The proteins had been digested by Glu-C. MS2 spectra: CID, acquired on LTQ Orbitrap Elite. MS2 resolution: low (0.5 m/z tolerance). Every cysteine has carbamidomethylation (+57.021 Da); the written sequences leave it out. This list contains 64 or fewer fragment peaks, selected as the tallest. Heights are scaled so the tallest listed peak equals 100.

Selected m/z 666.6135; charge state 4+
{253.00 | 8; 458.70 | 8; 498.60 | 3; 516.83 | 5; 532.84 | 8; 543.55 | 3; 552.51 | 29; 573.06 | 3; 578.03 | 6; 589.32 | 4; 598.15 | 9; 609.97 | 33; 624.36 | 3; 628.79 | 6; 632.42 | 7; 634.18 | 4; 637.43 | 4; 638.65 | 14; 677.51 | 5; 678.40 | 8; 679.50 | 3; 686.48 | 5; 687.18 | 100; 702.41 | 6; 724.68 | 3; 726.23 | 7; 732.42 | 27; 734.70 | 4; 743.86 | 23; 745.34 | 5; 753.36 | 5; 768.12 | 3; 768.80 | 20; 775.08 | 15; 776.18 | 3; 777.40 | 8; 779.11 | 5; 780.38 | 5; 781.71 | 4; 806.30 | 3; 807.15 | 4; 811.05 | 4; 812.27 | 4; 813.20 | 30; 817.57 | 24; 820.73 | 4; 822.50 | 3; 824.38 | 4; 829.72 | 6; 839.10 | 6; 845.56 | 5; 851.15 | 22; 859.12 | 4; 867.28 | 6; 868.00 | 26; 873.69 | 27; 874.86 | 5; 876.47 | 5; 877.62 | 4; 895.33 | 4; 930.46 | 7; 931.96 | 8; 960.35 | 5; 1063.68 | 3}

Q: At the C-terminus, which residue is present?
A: Cysteine [C].

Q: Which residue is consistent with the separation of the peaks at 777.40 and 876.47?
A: The spacing of 99.07 matches valine (V), whose residue mass is 99.07.

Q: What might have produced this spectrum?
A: IDLKFQGKTFLPGDGGLVKRTVNC
Match confidence: confident
Alternatives: none

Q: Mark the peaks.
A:
777.40,y6
876.47,y7 +V
552.51,y10++ +GGL
609.97,y11++ +D
638.65,y12++ +G
687.18,y13++ +P
743.86,y14++ +L
732.42,y20+++
775.08,y21+++ +K
851.15,y23+++ +DL
745.34,b6
930.46,b8 +GK

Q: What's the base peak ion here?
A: m/z 687.18 is due to y13++, that is, the last 13 residues (PGDGGLVKRTVNC), charge 2+.